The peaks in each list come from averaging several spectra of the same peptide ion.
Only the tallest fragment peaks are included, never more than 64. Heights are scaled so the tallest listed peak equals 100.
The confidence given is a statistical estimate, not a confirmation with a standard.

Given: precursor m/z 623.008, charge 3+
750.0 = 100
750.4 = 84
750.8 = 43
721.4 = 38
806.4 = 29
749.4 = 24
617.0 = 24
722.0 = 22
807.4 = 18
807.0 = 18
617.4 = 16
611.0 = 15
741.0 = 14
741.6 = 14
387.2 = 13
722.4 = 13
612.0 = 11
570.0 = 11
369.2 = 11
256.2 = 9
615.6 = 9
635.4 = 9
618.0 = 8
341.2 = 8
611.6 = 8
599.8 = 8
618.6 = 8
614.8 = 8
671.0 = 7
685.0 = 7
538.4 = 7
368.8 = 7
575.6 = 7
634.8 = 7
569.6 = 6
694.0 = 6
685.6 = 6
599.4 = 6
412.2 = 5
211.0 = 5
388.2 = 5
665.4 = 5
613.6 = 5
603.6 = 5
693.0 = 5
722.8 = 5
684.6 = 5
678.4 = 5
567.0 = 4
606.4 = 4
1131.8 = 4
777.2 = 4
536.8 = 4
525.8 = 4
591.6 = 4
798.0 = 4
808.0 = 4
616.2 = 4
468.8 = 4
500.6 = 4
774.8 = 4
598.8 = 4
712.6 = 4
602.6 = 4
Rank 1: AALLGGSTM[Oxidation]LISHVLPDR
ID confidence: high
Formula: C81H139N23O25S
Calculated mass: 1866.0033 Da
Bonds covered: 8 of 17
Stretches of unproven order: A1-L3, S7-T8, M9-L10, I11-H13, V14-L15, P16-R18
Matched peaks: 256.2 = b3, 341.2 = a4, 369.2 = b4 or y3-H2O, 387.2 = y3, 468.8 = y8++, 598.8 = y10++, 617.0 = precursor-H2O+++, 634.8 = b13++, 693.0 = y12++, 721.4 = y13++, 741.0 = b15++ or y14-H2O++, 750.0 = y14++, 806.4 = y15++ or y7-NH3

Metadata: The biological source of the sample is Danio rerio. These are CID spectra. MS2 resolution: low (0.5 m/z tolerance).